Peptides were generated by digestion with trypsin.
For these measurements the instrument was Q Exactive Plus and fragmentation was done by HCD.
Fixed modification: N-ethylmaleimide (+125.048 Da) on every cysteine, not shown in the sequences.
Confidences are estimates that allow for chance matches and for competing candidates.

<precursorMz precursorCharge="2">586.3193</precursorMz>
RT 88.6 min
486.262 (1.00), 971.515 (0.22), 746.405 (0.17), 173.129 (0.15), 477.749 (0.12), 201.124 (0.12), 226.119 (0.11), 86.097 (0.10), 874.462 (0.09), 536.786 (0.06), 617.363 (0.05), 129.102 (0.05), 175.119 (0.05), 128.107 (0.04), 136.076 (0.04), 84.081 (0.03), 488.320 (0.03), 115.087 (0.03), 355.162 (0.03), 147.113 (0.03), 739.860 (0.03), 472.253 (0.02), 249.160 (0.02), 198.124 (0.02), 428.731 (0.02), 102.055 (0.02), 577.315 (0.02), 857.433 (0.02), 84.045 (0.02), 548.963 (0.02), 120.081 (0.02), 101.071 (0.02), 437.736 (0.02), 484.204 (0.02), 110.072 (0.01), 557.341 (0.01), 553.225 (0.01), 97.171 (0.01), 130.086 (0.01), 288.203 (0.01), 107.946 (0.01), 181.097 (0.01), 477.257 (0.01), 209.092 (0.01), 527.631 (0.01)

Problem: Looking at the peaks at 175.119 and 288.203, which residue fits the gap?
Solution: Taking the difference yields 113.084, in agreement with leucine or isoleucine (L/I), residue mass 113.084.

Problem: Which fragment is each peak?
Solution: 175.119 y1 +R, 288.203 y2 +L, 488.320 y4 +SI, 617.363 y5 +E, 746.405 y6 +E, 874.462 y7 +Q, 437.736 y7 2+, 971.515 y8 +P, 486.262 y8 2+, 536.786 y9 2+ +T, 201.124 b2 +VT, 857.433 y7-NH3, 428.731 y7-H2O 2+, 477.257 y8-H2O 2+, 477.749 y8-NH3 2+, 173.129 a2, 577.315 p-H2O 2+, 198.124 int(PQ-CO), 226.119 int(PQ), 355.162 int(PQE), 484.204 int(PQEE), 84.045 Imm-E-H2O, 86.097 Imm-L/I, 101.071 Imm-Q, 102.055 Imm-E

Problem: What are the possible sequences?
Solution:
#1 VTPQEESILR - very high

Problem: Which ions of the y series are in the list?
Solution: y1, y2, y4, y5, y6, y7, y8 and y9.

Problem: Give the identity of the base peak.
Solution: The peak at m/z 486.262 comes from y8 2+, that is, the last 8 residues (PQEESILR), charge 2+.

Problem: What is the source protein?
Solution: LD36341p (Smg5, Q9V414), residues 814 to 823.